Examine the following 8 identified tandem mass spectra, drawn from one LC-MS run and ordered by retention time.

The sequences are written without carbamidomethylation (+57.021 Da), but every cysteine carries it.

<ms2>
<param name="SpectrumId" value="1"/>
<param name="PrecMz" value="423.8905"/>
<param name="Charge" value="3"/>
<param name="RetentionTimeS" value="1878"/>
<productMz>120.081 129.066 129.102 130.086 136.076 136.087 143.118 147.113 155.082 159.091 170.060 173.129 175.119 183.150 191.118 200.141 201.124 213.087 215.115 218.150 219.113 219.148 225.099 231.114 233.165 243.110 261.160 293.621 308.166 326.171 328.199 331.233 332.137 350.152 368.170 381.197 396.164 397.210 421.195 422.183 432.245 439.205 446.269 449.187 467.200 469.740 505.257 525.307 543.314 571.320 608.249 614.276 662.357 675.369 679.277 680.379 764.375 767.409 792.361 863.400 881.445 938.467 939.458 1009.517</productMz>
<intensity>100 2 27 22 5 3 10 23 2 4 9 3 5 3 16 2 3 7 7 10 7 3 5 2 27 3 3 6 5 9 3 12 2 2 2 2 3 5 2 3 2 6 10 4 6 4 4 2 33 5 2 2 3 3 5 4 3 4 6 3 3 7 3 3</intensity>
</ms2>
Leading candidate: IFAGNSHPDLAK
Probability: 0.99
Ion assignments: 120.081 immonium F, 129.066 internal AG, 129.102 y1-H2O, 130.086 y1-NH3, 147.113 y1, 191.118 internal FA-CO, 200.141 y2-H2O, 201.124 y2-NH3, 213.087 internal PD, 218.150 y2, 219.113 internal FA, 225.099 internal SH, 233.165 a2, 243.110 internal AGN, 261.160 b2, 326.171 internal PDL, 331.233 y3, 396.164 internal GNSH, 397.210 internal PDLA, 446.269 y4, 469.740 y9 2+, 505.257 y10 2+, 525.307 y5-H2O, 543.314 y5, 662.357 y6-H2O, 680.379 y6, 767.409 y7, 881.445 y8, 938.467 y9, 1009.517 y10

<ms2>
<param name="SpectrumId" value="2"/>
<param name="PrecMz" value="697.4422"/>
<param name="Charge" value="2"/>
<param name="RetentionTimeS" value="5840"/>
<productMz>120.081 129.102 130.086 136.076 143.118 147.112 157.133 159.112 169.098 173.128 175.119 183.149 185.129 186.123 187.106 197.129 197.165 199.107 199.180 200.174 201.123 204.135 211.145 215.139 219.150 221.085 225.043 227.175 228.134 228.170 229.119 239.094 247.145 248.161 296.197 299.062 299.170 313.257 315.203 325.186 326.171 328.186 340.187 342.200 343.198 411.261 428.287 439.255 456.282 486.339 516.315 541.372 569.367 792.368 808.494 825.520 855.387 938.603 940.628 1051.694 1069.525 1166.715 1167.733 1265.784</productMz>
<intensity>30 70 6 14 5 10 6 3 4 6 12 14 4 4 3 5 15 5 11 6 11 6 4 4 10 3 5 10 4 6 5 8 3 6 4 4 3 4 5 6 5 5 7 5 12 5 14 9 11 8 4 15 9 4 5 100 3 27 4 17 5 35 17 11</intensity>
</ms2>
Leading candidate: KVDIIPLEVIVR
Probability: 0.99
Ion assignments: 175.119 y1, 199.180 internal II-CO, 200.174 a2, 201.123 internal DI-CO, 211.145 b2-NH3, 227.175 internal II, 228.170 b2, 229.119 internal DI, 315.203 a3, 325.186 b3-H2O, 326.171 b3-NH3, 328.186 internal VDI, 340.187 internal PLE, 342.200 internal DII, 343.198 b3, 428.287 a4, 439.255 b4-NH3, 456.282 b4, 486.339 y4, 541.372 a5, 569.367 b5, 808.494 y7-NH3, 825.520 y7, 938.603 y8, 1051.694 y9, 1166.715 y10, 1265.784 y11

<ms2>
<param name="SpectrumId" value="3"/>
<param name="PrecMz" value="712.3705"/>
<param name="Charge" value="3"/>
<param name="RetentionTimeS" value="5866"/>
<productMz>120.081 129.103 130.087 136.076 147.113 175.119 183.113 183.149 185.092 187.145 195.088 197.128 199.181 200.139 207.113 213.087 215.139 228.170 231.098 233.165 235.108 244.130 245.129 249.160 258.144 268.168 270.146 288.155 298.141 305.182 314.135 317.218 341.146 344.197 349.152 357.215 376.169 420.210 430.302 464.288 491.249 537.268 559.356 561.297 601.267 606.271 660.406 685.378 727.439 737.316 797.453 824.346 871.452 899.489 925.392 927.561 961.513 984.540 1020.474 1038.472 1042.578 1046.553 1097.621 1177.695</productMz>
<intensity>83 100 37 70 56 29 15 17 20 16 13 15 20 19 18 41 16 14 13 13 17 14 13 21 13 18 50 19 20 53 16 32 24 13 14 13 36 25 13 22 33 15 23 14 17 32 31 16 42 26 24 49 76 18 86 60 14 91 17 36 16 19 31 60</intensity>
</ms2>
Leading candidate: KVESLGAGEILLTSMDADGTK
Probability: 0.99
Ion assignments: 129.103 y1-H2O, 130.087 y1-NH3, 147.113 y1, 228.170 b2, 258.144 internal SLG, 288.155 y3-NH3, 305.182 y3, 357.215 b3, 420.210 y4, 491.249 y5, 606.271 y6, 685.378 b7, 737.316 y7, 824.346 y8, 871.452 b9, 925.392 y9, 984.540 b10, 1020.474 y10-H2O, 1038.472 y10, 1097.621 b11

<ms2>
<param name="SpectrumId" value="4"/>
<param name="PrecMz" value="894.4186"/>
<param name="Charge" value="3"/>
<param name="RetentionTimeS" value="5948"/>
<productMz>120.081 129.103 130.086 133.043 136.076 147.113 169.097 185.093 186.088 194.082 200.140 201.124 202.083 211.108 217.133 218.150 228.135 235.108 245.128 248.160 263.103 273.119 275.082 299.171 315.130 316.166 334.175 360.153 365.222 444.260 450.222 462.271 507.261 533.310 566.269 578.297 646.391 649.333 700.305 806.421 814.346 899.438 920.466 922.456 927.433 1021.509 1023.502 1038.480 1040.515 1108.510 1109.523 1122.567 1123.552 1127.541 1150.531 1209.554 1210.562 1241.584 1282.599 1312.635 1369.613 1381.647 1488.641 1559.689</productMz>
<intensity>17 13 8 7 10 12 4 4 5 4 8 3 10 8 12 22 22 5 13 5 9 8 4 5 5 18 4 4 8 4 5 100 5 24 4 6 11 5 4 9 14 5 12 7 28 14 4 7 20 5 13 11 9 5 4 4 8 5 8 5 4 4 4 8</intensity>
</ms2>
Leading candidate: FDVNSHNIISNASCTTNCLAPFAK
Probability: 0.99
Ion assignments: 120.081 immonium F, 129.103 y1-H2O, 130.086 y1-NH3, 133.043 immonium C(cam), 147.113 y1, 169.097 internal AP, 186.088 internal NA, 200.140 y2-H2O, 201.124 y2-NH3, 202.083 internal NS, 217.133 internal PF-CO, 218.150 y2, 228.135 internal NI, 235.108 a2, 245.128 internal PF, 263.103 b2, 273.119 internal SNA, 275.082 internal NC, 316.166 internal APF, 334.175 a3, 360.153 internal SNAS, 365.222 y3, 444.260 y4-H2O, 462.271 y4, 533.310 y5, 646.391 y6, 700.305 b6, 806.421 y7, 814.346 b7, 899.438 a8, 920.466 y8, 927.433 b8, 1021.509 y9, 1023.502 b9-NH3, 1040.515 b9, 1109.523 b10-H2O, 1122.567 y10, 1127.541 b10, 1241.584 b11, 1282.599 y11, 1312.635 b12, 1369.613 y12, 1381.647 b13-H2O, 1559.689 b14

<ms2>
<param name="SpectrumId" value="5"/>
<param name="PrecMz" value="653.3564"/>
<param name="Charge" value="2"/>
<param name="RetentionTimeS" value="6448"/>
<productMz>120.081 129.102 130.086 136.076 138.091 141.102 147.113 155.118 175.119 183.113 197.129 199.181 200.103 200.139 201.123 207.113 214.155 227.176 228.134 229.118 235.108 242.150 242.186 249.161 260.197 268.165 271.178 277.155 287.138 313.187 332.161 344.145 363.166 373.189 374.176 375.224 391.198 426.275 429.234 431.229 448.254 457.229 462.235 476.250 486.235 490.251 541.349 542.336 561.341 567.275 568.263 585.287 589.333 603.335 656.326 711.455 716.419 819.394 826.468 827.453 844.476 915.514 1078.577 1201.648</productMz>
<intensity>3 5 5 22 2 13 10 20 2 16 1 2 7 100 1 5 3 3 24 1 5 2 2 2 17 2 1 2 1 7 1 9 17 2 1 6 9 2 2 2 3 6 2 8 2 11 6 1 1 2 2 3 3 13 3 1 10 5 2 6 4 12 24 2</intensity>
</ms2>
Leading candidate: NIYAQIIDDIK
Probability: 0.99
Ion assignments: 129.102 y1-H2O, 130.086 y1-NH3, 136.076 immonium Y, 147.113 y1, 199.181 internal II-CO, 200.103 internal AQ, 200.139 a2, 201.123 internal ID-CO, 207.113 internal YA-CO, 214.155 internal QI-CO, 227.176 internal II, 228.134 b2, 229.118 internal ID, 235.108 internal YA, 242.150 internal QI, 242.186 y2-H2O, 249.161 internal IY-CO, 260.197 y2, 277.155 internal IY, 313.187 internal AQI, 344.145 internal IDD, 363.166 internal YAQ, 373.189 b3-H2O, 375.224 y3, 391.198 b3, 457.229 internal IIDD, 462.235 b4, 476.250 internal IYAQ, 490.251 y4, 603.335 y5, 716.419 y6, 826.468 y7-H2O, 827.453 y7-NH3, 844.476 y7, 915.514 y8, 1078.577 y9

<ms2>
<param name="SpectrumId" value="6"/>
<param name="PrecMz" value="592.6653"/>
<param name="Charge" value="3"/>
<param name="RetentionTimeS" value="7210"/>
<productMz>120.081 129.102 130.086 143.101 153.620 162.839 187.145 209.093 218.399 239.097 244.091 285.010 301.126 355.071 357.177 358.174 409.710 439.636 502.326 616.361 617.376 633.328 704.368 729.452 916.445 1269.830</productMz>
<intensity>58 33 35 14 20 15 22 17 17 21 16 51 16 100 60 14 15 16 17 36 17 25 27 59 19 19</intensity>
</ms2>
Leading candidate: KDELFAETIINELIK
Probability: 0.90
Ion assignments: 120.081 immonium F, 129.102 y1-H2O, 130.086 y1-NH3, 187.145 y3 2+, 357.177 internal INE, 502.326 y4, 633.328 b5, 704.368 b6, 729.452 y6, 916.445 b8-H2O

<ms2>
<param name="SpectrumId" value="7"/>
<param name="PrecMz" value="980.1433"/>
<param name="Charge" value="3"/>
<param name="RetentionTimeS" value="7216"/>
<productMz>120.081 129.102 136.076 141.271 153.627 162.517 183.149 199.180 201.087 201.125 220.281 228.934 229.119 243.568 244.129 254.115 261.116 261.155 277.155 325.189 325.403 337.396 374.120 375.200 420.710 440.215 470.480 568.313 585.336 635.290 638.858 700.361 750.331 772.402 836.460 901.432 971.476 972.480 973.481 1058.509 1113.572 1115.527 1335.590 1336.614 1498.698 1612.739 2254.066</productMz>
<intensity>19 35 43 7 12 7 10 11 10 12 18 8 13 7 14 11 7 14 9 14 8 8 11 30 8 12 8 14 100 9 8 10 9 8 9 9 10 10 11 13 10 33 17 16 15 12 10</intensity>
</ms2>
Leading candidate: VKDYDLDEEVEYLIVGSAEADPINNK
Probability: 0.90
Ion assignments: 129.102 y1-H2O, 136.076 immonium Y, 201.087 internal AE, 201.125 internal DL-CO, 229.119 internal DL, 244.129 y2-NH3, 261.155 y2, 277.155 internal YL, 325.189 b3-H2O, 374.120 internal DEE, 375.200 y3, 440.215 internal DPIN, 568.313 y5-NH3, 585.336 y5, 700.361 y6, 971.476 y9, 972.480 y18-NH3 2+, 1058.509 y10, 1115.527 y11, 1335.590 b11

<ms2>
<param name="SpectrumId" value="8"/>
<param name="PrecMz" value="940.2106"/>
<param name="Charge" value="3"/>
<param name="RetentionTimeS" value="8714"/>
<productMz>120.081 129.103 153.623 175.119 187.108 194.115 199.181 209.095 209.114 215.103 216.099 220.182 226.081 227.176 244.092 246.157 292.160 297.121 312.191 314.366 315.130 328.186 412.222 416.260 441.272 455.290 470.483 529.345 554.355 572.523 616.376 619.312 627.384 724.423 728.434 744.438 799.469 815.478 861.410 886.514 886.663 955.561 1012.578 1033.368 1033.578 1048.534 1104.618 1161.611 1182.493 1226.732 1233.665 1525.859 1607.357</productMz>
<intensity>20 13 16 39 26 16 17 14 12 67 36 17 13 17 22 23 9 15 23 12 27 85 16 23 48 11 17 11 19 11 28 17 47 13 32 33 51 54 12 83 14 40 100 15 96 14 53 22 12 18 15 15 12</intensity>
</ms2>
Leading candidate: DVLLLDVTPLTLGIETLGGVATPLIER
Probability: 0.90
Ion assignments: 175.119 y1, 187.108 a2, 215.103 b2, 312.191 internal TPL, 328.186 b3, 441.272 b4, 455.290 internal LLLD, 554.355 b5, 627.384 y5, 728.434 y6, 799.469 y7, 955.561 y9, 1012.578 y10, 1525.859 y15
Further peaks fit a co-eluting peptide: TNLTIKDFDLIEANEAFAAQSIAVAR, charge 3, m/z 941.16; its peaks: 216.099 b2, 246.157 y2, 416.260 y4, 529.345 y5, 616.376 y6, 744.438 y7, 815.478 y8, 886.514 y9, 1033.578 y10, 1048.534 b9, 1104.618 y11, 1161.611 b10, 1233.665 y12

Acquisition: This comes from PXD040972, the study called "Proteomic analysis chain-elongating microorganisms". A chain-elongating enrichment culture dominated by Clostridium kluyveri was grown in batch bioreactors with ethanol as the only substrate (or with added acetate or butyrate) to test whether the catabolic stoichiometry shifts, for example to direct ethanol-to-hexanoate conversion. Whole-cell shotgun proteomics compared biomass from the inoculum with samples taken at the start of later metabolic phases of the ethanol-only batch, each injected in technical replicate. Sample conditions: organism: Clostridium kluyveri-dominated enrichment culture; material: cell pellet; medium: mineral medium. Digestion was done with trypsin. The measurements used Q Exactive as the mass spectrometer and HCD for fragmentation.